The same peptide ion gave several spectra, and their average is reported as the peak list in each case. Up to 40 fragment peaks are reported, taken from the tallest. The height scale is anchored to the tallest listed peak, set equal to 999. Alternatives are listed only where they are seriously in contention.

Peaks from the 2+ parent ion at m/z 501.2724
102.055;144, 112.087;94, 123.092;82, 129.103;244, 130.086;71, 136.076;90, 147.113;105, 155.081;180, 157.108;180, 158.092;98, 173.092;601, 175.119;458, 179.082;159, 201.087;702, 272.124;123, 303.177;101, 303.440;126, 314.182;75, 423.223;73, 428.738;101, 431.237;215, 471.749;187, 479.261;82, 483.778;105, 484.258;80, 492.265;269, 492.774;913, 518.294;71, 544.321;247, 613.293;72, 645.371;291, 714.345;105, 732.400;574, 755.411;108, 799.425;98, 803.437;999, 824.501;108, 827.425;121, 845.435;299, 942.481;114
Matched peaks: 175.119 [y1+ +R], 518.294 [y4+ +ETL], 845.435 [y7+ +PTE], 423.223 [y7++], 484.258 [b4+], 613.293 [b5+ +E], 714.345 [b6+ +T], 827.425 [b7+ +L], 157.108 [y1-H2O+], 158.092 [y1-NH3+], 799.425 [a7+], 492.265 [precursor-H2O++], 102.055 [E immonium], 112.087 [R-NH3 immonium]
Best match: RPTEETLR (prob. 0.99)
Formula: C41H72N14O15; Calculated mass: 1000.5302 Da

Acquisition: The sample was taken from Escherichia coli. Ions fragmented via HCD.